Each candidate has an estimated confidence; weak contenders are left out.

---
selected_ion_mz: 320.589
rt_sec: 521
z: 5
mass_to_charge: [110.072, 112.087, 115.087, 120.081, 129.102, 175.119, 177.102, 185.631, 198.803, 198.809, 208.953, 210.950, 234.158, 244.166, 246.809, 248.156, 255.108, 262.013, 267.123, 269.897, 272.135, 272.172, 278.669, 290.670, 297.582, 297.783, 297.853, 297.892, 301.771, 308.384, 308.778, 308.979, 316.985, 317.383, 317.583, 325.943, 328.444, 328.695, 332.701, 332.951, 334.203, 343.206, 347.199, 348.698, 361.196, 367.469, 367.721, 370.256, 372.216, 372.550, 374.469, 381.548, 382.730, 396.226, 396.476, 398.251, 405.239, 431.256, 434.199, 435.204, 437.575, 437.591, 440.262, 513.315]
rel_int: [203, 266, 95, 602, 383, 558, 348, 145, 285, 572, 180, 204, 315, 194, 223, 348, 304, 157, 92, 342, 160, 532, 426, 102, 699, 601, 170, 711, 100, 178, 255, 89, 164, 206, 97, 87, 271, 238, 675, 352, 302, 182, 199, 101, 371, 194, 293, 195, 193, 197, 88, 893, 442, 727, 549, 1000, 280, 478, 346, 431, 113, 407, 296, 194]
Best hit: DRPGRRPPARPAPR
ID confidence: almost certain, 99%
Competing matches: n/a
Formula: C67H115N29O17
Monoisotopic mass: 1597.9026 Da
Protein match: Nuclear envelope pore membrane protein POM 121 (POM121, Q96HA1)
Organism: Homo sapiens
Measured neutral mass: 1597.909 Da
Order not fixed by the main ion series: P3-R6, A9-R10
Peak assignments: imm(R-NH3) (112.087), y1 (175.119), b6(3+) (246.809), b2-NH3 (255.108), b2 (272.135), y2 (272.172), y13(5+) (297.582), y13(5+) iso1 (297.783), prec-H2O(5+) (316.985), y6(2+) (334.203), y3 (343.206), b6-NH3(2+) (361.196), y7(2+) (382.730), y8(2+) (431.256), y4 (440.262)

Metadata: Source species: Homo sapiens. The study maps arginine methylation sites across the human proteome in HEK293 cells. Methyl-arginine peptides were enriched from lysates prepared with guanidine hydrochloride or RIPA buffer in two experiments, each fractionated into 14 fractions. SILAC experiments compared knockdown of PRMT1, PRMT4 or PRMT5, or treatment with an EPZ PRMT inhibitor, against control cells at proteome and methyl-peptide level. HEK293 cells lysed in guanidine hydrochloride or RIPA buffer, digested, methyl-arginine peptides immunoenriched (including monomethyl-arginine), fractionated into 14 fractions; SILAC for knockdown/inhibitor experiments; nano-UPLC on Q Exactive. The sample: strain: HEK293; material: cells; fraction: 04. Proteolytic enzyme: trypsin. Fragmentation | HCD.